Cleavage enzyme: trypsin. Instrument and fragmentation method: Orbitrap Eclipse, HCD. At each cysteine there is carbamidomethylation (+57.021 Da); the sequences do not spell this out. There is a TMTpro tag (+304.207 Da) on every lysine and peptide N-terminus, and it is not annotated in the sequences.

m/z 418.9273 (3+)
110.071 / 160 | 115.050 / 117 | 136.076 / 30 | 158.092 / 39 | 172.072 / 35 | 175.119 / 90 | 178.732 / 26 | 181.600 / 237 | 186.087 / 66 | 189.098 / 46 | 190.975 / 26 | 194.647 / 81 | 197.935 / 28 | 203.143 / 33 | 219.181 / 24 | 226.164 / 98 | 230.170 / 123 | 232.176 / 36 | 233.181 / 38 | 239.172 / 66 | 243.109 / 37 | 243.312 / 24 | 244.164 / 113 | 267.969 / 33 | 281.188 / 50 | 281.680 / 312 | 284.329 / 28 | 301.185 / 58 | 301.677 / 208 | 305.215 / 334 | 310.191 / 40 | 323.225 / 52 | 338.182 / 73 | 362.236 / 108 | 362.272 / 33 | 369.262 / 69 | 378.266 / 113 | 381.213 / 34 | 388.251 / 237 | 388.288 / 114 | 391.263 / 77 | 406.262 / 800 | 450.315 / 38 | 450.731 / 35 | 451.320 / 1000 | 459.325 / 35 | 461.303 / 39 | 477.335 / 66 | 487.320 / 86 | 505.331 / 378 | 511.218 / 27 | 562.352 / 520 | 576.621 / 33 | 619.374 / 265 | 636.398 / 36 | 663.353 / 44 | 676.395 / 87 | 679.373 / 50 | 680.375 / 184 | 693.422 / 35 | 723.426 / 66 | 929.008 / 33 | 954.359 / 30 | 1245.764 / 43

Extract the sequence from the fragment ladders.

The precursor has m/z 418.9273 and charge 3+, which gives a neutral mass of 1253.760 Da.

y ions: C-terminus first, starting mass water plus a proton (19.018):
y1 451.320: +432.302 = K(+304.21)
y3 636.398: +185.078 = a mass that would fit A + N, or G + Q
y4 693.422: +57.024 = G
Last y ion to MH+: 561.35 = a mass that would fit R + T, after taking off the terminal +304.21

b series, read from the N-terminus, starting from a proton (1.007):
b1 406.262: +405.255 = T with the terminal +304.21
b2 505.331: +99.069 = V
b3 562.352: +57.021 = G
b4 619.374: +57.022 = G
b5 676.395: +57.021 = G
Subtract the last b ion from the whole peptide (MH+, less water): 560.36 = a mass that would fit K(+304.21) + Q

Given the precursor mass, the b ion at 676.395 and the y ion at 451.320 break bonds that are 128.06 apart: Q

The sequence assigned to this spectrum is TVGGGQK, and its computed mass is 1253.759 Da.

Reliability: 0.98
Identified fragments:
m/z 115.050: internal GG
m/z 158.092: internal GQ-CO
m/z 172.072: internal GGG
m/z 186.087: internal GQ
m/z 226.164: y1^2+
m/z 243.109: internal GGQ
m/z 281.680: y2-NH3^2+
m/z 305.215: whole tag
m/z 310.191: y3-NH3^2+
m/z 378.266: a1
m/z 406.262: b1
m/z 451.320: y1
m/z 477.335: a2
m/z 487.320: b2-H2O
m/z 505.331: b2
m/z 562.352: b3
m/z 619.374: b4
m/z 636.398: y3
m/z 676.395: b5
m/z 693.422: y4